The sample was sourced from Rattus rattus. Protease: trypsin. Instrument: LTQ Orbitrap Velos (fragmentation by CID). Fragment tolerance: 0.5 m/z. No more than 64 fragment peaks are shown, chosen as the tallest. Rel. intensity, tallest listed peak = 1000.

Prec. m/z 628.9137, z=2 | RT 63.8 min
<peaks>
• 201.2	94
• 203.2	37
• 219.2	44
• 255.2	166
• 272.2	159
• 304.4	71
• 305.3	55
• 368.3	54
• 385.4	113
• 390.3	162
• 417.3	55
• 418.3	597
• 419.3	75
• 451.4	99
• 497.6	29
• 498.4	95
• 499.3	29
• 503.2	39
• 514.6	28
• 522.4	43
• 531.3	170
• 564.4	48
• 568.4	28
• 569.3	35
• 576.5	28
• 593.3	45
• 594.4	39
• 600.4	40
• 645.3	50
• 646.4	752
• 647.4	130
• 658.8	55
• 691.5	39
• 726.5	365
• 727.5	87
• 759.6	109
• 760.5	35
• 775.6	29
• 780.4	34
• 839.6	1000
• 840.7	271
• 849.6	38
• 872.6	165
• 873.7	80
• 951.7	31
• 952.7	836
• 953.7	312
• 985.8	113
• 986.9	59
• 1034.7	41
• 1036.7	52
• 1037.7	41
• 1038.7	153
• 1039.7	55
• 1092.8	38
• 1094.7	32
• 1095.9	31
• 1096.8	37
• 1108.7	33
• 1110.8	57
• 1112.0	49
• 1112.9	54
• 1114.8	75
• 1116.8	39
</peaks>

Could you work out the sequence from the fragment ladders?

The neutral mass calculated from the precursor m/z 628.9137 and charge 2+ is 1255.813 Da.

y ladder, read from the C-terminal end, beginning with water plus a proton (19.018):
y2 272.2: +253.2 = maybe P + R; order not shown
y3 385.4: +113.2 = L/I
y4 498.4: +113.0 = L/I
y6 726.5: +228.1 = maybe D + L/I, or E + V, or M + P, or N + N; order not shown
y7 839.6: +113.1 = L/I
What remains between the final y ion and the whole peptide (MH+)? 417.2 = L/I with the terminal +304.21

b ions, from the N-terminus, starting at a proton (1.007):
b1 418.3: +417.3 = L/I with the terminal +304.21
b2 531.3: +113.0 = L/I
b3 646.4: +115.1 = D
b4 759.6: +113.2 = L/I
b5 872.6: +113.0 = L/I
b6 985.8: +113.2 = L/I
Beyond the last b ion, up to the whole peptide (MH+, less water): 253.0 = maybe P + R; order not shown

Sequence with mass gaps: [iTRAQ8plex]-LLDLLL<253.2>. L is written for L/I.

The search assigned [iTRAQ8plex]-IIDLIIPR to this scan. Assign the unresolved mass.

The gap of 253.2 is PR, calculated 253.154.
Whole peptide: calculated 1255.817 Da, measured 1255.813.

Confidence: 99%
Labelled peaks: 255.2 (y2-NH3); 272.2 (y2); 368.3 (y3-NH3); 385.4 (y3); 390.3 (a1); 418.3 (b1); 419.3 (b1 isotope); 498.4 (y4); 499.3 (y4 isotope); 531.3 (b2); 646.4 (b3); 647.4 (b3 isotope); 726.5 (y6); 727.5 (y6 isotope); 759.6 (b4); 760.5 (b4 isotope); 839.6 (y7); 840.7 (y7 isotope); 872.6 (b5); 873.7 (b5 isotope); 985.8 (b6); 986.9 (b6 isotope)